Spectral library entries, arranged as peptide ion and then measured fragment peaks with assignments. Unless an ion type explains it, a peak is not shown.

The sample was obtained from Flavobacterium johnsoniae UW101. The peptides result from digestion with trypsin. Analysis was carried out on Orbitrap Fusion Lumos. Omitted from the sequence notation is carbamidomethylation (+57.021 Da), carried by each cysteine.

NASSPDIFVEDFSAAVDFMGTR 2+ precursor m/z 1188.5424
158.0915=30 a2, 185.0900=16 int. SP, 186.0861=41 b2, 213.0858=68 int. PD, 230.1125=15 int. SAA,
255.1075=25 b3-H2O, 300.1182=38 int. SPD, 326.1696=38 int. PDI, 342.1382=25 b4-H2O, 473.2396=23 int. PDIF,
611.2938=100 y5, 726.3208=37 y6, 825.3869=22 y7, 896.4225=22 y8, 967.4578=37 y9,
1054.4878=46 y10, 1183.5415=16 y11-H2O, 1201.5594=76 y11, 1316.5851=51 y12, 1445.6292=78 y13,
1544.6991=51 y14, 1691.7678=53 y15
Reliability: very high

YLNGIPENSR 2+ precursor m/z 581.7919
136.0745=39 imm Y, 172.0705=5 int. NG, 175.1178=8 y1, 249.1583=37 a2, 262.1496=4 y2,
277.1532=10 b2, 285.1543=11 int. LNG, 376.1916=5 y3, 391.1950=3 b3, 448.2168=9 b4,
585.2592=9 y5-NH3, 602.2857=100 y5, 715.3678=4 y6, 772.3920=19 y7, 869.4055=9 y8-NH3,
886.4318=48 y8
Reliability: very high